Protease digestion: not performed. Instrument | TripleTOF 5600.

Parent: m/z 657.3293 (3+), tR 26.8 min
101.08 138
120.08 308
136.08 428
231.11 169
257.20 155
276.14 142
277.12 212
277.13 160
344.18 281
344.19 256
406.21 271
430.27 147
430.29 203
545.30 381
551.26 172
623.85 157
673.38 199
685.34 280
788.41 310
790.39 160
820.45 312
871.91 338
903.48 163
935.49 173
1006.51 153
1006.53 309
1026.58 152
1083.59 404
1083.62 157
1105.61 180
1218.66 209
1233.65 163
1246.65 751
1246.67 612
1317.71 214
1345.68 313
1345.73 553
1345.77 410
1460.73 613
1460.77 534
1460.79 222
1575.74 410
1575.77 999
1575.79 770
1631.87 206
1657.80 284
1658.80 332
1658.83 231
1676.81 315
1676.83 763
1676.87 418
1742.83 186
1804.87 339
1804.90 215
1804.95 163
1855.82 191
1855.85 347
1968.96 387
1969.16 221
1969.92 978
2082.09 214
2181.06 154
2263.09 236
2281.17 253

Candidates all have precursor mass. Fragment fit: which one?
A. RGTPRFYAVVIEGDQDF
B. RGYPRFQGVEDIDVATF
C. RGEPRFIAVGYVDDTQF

C
b and y ions matched to peaks: 1 for A, 1 for B and 11 for C.

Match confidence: 98%
Labelled peaks: 120.08 (imm F), 277.12 (y2-NH3), 623.85 (b11++), 673.38 (b12++), 788.41 (b14++), 1026.58 (b9), 1083.62 (b10), 1246.67 (b11), 1345.73 (b12), 1460.77 (b13), 1575.79 (b14), 1658.83 (b15-H2O), 1676.83 (b15), 1804.90 (b16)